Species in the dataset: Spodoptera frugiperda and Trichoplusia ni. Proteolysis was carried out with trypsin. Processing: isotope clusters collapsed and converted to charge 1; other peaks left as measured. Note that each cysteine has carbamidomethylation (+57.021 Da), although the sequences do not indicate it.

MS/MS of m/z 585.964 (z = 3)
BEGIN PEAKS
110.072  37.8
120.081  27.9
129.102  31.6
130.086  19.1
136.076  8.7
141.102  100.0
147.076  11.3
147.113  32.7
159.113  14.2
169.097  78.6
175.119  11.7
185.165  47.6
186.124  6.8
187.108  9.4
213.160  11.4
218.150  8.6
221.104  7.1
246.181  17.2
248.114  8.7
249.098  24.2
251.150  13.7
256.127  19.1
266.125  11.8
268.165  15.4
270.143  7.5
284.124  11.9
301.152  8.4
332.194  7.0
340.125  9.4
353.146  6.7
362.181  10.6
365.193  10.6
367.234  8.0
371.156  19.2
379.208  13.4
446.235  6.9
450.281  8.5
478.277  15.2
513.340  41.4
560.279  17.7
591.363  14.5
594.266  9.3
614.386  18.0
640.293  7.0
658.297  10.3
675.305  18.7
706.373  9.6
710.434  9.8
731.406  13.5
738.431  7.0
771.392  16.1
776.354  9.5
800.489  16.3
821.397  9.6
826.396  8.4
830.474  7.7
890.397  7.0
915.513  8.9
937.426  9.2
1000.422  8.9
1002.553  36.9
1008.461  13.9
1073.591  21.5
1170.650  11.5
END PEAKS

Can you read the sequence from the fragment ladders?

The precursor ion (m/z 585.964, charge 3+) has a neutral mass of 1754.870 Da.

y ions, from the C-terminus, starting at water plus a proton (19.018):
y1 147.113: +128.095 = K
y2 218.150: +71.037 = A
y3 332.194: +114.044 = N
y4 446.235: +114.041 = N
y5 560.279: +114.044 = N
y6 675.305: +115.026 = D
y7 776.354: +101.049 = T
y8 890.397: +114.043 = N
The gap from the last y ion to the whole peptide (MH+) is 865.48, which corresponds to a gap (residues unknown)

b series from the N-terminal end, starting value H+ (1.007):
b2 213.160: +212.153 = a gap (could be L/I + V, in either order)
b4 478.277: +265.117 = a gap (could be H + Q, in either order)
b5 591.363: +113.086 = L/I
b6 738.431: +147.068 = F

Between the cleavages of b 738.431 and y 890.397, by the precursor mass: 128.06 = Q

Sequence with mass gaps: <212.153><265.117>LFQNTDNNNAK. L = Leu or Ile.

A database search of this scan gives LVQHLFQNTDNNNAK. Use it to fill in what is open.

Gap 212.153 -> LV (212.152)
Gap 265.117 -> QH (265.117)
Calculated mass 1754.870 Da; observed 1754.870 Da.

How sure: 0.99
Peak assignments: 147.113 = y1; 218.150 = y2; 332.194 = y3; 446.235 = y4; 560.279 = y5; 675.305 = y6; 776.354 = y7; 890.397 = y8; 213.160 = b2; 478.277 = b4; 591.363 = b5; 738.431 = b6; 129.102 = y1-H2O; 130.086 = y1-NH3; 185.165 = a2; 450.281 = a4; 710.434 = a6; 365.193 = internal VQH; 379.208 = internal QHL; 110.072 = Imm-H; 120.081 = Imm-F